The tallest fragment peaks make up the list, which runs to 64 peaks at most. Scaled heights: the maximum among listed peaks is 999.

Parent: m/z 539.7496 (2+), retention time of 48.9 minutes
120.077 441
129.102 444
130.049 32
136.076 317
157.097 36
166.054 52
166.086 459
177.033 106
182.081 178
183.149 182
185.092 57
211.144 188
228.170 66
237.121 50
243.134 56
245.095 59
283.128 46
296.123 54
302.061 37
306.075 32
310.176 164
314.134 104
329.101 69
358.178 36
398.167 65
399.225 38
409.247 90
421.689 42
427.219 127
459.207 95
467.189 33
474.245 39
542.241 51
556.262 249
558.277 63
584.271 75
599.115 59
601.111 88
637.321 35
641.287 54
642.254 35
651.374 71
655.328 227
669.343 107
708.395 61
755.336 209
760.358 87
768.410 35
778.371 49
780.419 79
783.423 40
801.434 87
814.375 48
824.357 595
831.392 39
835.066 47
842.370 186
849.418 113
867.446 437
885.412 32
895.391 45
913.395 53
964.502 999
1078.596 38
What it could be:
  LPM[Oxidation]PEGNSAF | 99%
Modified residues: oxidation on M3; Error: +4.2 ppm; Matched intensity: 29%; Protein: Mediator of RNA polymerase II transcription subunit 12 (MED12, Q93074); Residues: 404-413; Order not shown by the fragments: L1-P2, P4-E5
Annotated peaks: 166.086 y1 | 183.149 a2 | 211.144 b2 | 237.121 y2 | 358.178 b3 | 398.167 internal PEGN | 584.271 b5 | 641.287 b6 | 642.254 internal PM[Oxidation]PEGN | 755.336 b7 | 778.371 b8-CH4SO | 814.375 a8 | 824.357 b8-H2O | 842.370 b8 | 885.412 a9 | 895.391 b9-H2O | 913.395 b9
Looks chimeric with: LPSEIEVKY [z=2] - 182.081 y1 | 310.176 y2 | 427.219 b4 | 669.343 b6 | 768.410 b7 | 867.446 y7

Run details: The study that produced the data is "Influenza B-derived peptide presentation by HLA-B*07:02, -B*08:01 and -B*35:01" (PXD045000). Sampled organism(s): Homo sapiens. No protease digestion was performed before the peptides were measured. Data were collected on Q Exactive.